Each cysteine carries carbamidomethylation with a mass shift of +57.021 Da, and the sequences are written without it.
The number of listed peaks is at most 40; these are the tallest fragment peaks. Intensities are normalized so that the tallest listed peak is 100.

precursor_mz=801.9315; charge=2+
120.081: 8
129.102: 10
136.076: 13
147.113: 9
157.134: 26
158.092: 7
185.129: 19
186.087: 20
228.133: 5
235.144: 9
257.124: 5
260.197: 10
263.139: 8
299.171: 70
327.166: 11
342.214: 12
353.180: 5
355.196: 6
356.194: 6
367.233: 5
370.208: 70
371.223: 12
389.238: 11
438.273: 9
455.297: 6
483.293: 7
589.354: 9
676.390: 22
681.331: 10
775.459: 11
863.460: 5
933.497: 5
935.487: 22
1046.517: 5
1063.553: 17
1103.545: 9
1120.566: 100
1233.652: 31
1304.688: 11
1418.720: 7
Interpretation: AINALGQCVSSIELK
Conf.: 99%
Also possible: nothing close
PTMs: only the fixed ones | Formula: C68H119N19O23S | Backbone bonds with an ion: 12 of 14 | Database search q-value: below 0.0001 | Observed mass: 1601.848 Da | Order taken from the database: A1-I2, S11-I12
Annotation: 129.102 y1-H2O, 147.113 y1, 157.134 a2, 158.092 internal-NA-CO, 185.129 b2, 186.087 internal-NA, 228.133 internal-IN, 260.197 y2, 299.171 b3, 342.214 a4, 353.180 b4-NH3, 356.194 internal-NALG, 370.208 b4, 389.238 y3, 455.297 a5, 483.293 b5, 589.354 y5, 676.390 y6, 775.459 y7, 935.487 y8, 1046.517 y9-NH3, 1063.553 y9, 1103.545 y10-NH3, 1120.566 y10, 1233.652 y11, 1304.688 y12, 1418.720 y13

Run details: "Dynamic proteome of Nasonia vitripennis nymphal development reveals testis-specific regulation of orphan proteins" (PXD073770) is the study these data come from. The sample was taken from Nasonia vitripennis. The protease used was trypsin. Mass spectrometer: Q Exactive HF.